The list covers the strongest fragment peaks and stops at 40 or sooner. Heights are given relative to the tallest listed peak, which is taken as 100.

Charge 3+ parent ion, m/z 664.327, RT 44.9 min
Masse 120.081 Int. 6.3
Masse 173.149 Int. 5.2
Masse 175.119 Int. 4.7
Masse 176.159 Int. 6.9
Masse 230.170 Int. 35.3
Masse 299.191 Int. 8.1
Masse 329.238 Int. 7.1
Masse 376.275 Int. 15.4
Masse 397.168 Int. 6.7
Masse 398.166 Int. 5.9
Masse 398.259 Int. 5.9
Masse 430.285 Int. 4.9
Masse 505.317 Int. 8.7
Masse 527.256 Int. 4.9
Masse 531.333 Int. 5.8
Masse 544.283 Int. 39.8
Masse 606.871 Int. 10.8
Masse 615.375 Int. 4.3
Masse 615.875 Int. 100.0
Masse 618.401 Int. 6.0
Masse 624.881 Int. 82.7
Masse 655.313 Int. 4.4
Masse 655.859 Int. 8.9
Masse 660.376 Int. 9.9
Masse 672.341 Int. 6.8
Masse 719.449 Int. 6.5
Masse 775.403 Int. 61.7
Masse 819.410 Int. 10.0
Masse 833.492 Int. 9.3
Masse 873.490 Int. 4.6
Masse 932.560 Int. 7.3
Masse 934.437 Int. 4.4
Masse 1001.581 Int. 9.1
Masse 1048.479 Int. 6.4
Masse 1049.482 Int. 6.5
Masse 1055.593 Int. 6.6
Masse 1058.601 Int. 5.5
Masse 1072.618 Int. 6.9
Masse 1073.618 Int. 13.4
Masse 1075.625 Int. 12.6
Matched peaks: y1 (175.119); y5 (544.283); y6 (672.341); y7 (819.410); y8 (934.437); y9 (1048.479); b1 (329.238); b2 (430.285); b3 (531.333); b4 (660.376); b5 (775.403); y5-NH3 (527.256); y6-NH3 (655.313); int. DPAN (398.166); imm(F) (120.081); intact tag (230.170); y9 13C (1049.482)
Candidates:
1. [TMT6plex]-VTTEDPANDFQPNTGR, very high, 99%
Modified residues: a TMT 6/10/11-plex tag on the N-terminus
Bond coverage: 11 of 15
Observed mass: 1989.959 Da
Order taken from the database: P6-A7, P12-G15

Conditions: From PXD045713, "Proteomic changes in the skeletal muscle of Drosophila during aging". Sample organism: Drosophila melanogaster. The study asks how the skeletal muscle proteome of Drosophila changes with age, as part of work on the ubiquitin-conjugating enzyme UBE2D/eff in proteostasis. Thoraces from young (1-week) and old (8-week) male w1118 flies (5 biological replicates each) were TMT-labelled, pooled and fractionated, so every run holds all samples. The sample: run type: fraction series; strain: w1118; material: thorax (skeletal muscle), male; mixed conditions: age 1 week and 8 weeks; fraction: 1. Protease for the digest: trypsin. Acquisition: HCD on Orbitrap Fusion.